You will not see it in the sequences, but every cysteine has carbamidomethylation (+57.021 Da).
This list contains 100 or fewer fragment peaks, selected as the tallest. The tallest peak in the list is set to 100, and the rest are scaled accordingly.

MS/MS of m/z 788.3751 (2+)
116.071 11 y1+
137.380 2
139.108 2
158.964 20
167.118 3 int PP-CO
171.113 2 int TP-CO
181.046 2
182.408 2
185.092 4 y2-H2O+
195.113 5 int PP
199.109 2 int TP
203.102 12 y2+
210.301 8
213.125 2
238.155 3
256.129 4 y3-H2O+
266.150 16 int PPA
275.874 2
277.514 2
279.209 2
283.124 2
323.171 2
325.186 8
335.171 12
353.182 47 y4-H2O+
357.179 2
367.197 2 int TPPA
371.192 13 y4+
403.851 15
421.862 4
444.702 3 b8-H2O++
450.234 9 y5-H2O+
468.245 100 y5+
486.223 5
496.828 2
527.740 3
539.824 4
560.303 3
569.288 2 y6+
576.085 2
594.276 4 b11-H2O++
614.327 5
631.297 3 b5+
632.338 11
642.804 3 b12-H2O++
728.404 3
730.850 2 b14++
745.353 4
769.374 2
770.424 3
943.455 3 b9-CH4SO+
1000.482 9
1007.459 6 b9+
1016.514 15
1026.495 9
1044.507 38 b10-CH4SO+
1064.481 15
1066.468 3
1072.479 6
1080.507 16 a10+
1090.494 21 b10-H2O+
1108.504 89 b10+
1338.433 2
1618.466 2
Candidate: RM(+15.99)QQASSTTTPPASP 90%
Formula: C63H106N20O25S | Error: -0.1 ppm | Matched intensity: 68% | Protein match: Putative exosortase/archaeosortase family protein (NVIE_003500, A0A060HLS9) | Species: Nitrososphaera viennensis | Observed mass: 1574.736 Da

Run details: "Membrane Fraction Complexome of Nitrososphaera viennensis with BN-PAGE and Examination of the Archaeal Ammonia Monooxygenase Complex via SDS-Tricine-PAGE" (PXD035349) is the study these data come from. Taxonomy: Nitrososphaera viennensis EN76. Sample details: strain: EN76; material: membrane fraction; medium: freshwater medium with ammonium chloride and pyruvate; setting: continuous bioreactor culture; extract: n-dodecyl-beta-D-maltoside solubilised membrane proteins, gel bands. Digestion enzyme: trypsin. Acquired on Q Exactive HF. Peaks come from MaxQuant's processed lists, in which most multiply charged fragments are given as 1+.